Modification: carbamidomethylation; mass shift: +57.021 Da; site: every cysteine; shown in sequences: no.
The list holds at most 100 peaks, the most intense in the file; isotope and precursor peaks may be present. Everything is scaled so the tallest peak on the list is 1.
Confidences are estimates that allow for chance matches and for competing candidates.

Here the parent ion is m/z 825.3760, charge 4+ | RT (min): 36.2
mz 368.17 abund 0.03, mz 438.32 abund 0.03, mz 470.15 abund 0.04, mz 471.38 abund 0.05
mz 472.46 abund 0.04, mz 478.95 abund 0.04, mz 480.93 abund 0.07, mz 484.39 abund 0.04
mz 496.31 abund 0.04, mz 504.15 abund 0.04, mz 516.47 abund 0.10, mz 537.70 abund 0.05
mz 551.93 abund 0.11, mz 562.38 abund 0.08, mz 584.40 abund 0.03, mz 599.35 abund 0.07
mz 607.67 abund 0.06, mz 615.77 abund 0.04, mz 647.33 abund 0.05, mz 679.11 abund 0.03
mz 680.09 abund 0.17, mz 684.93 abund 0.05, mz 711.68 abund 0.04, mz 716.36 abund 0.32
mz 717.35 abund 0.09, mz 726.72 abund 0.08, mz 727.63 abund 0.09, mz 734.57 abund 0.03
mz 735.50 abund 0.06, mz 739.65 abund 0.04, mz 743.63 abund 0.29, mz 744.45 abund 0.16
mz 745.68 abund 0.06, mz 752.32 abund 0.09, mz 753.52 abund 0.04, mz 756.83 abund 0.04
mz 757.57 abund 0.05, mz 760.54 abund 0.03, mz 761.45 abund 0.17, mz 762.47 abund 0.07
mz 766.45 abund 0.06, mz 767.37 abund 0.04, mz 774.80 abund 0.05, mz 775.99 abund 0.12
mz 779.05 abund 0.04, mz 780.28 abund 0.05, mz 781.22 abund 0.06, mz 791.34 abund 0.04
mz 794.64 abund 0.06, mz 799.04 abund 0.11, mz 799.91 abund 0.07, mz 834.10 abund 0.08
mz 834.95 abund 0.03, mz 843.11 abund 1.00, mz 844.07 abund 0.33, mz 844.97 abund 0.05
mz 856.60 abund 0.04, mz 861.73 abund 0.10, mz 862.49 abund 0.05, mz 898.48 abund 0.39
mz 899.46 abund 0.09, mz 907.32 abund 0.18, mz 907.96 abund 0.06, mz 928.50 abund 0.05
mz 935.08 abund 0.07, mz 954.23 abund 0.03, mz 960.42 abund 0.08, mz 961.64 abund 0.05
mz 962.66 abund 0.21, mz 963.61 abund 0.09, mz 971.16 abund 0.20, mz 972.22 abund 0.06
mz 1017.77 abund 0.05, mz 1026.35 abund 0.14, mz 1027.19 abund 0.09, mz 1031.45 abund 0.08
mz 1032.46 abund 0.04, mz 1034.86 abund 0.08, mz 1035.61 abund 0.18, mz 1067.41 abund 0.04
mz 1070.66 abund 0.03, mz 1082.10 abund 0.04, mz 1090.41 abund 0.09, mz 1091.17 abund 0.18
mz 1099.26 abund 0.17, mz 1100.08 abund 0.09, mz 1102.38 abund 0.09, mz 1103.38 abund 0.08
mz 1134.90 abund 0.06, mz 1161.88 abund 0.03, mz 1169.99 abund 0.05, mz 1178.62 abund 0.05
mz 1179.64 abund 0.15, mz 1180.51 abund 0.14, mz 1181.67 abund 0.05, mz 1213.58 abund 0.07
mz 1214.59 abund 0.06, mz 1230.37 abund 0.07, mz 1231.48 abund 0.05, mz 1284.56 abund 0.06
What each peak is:
y(16)^2	843.11
y(13)^2	716.36
y(6) or b(14)^2	743.63
y(18)^2	971.16
y(17)^2	907.32
y(20)^2	1099.26
b(13)^2	680.09
b(15)-H2O^2	799.04
b(11)^2	551.93
b(10)^2	516.47
b(11)	1102.38
b(11) iso1	1103.38
b(9)	960.42
b(10)	1031.45
y(11)	1213.58
b(12)	1230.37
y(8)	928.50
b(12) iso1	1231.48
b(10) iso1	1032.46
Best match: M[Oxidation]FAHGGDPMAAQQQQPGVM[Oxidation]APTSGQPHQFSK [45%] / MFAHGGDPM[Oxidation]AAQQQQPGVM[Oxidation]APTSGQPHQFSK [45%]
Precursor neutral mass: 3297.475 Da

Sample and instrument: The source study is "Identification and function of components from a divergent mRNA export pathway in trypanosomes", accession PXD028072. Species: Trypanosoma cruzi Dm28c. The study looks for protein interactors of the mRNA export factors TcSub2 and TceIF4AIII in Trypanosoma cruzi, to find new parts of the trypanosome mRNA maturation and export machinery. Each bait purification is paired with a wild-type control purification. Experimental condition: strain: Dm28c; treatment: pull-down bait TcSub2. Protease for the digest: trypsin. Tandem mass spectra were obtained on LTQ Orbitrap XL ETD. Fragments were measured at unit resolution, so match them within 0.5 m/z.